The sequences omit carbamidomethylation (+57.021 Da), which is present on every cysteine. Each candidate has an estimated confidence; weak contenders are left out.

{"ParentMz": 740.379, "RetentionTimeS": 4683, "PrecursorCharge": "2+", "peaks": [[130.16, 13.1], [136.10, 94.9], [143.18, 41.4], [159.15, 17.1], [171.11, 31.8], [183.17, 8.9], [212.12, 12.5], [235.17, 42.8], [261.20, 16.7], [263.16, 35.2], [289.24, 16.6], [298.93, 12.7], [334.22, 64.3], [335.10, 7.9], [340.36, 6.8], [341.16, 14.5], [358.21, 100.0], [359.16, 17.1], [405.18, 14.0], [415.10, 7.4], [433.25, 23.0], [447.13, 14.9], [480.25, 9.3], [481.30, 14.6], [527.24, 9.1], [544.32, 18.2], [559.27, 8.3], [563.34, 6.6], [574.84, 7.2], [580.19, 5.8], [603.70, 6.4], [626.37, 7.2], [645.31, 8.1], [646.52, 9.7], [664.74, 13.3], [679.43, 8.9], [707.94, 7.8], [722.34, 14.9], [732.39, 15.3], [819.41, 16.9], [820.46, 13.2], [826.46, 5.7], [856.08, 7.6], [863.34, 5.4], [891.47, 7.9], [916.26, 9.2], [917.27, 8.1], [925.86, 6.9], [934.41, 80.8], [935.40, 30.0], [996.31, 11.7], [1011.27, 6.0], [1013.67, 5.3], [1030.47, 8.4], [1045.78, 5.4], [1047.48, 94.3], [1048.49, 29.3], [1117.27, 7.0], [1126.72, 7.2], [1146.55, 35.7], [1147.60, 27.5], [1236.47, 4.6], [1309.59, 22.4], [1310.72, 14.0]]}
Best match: AVYVLDSSTWPNK (99%)
Formula: C68H102N16O21
Share of listed intensity explained: 70%
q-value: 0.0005
Source protein: Uncharacterized protein LOC100101650 precursor (a2m3b, F1QIP9)
Position in protein: 399-411
Observed mass: 1478.743 Da
Residues whose order the peaks leave open: A1-V2, N12-K13
Fragment annotation: 261.20 y2, 358.21 y3, 544.32 y4, 645.31 y5, 732.39 y6, 819.41 y7, 934.41 y8, 1047.48 y9, 1146.55 y10, 1309.59 y11, 171.11 b2, 334.22 b3, 433.25 b4, 130.16 y1-NH3, 341.16 y3-NH3, 527.24 y4-NH3, 1030.47 y9-NH3, 646.52 y11-H2O++, 415.10 b4-H2O, 143.18 a2, 405.18 a4, 136.10 imm(Y), 159.15 imm(W), 359.16 y3 M+1, 935.40 y8 M+1, 1048.49 y9 M+1, 1147.60 y10 M+1, 1310.72 y11 M+1

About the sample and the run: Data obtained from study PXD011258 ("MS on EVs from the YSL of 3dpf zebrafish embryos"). Organism(s): Danio rerio. Experimental condition: material: extracellular vesicles. The enzyme used for digestion was trypsin. Which instrument and fragmentation? LTQ Orbitrap and HCD. Fragments were measured at unit resolution, so match them within 0.5 m/z.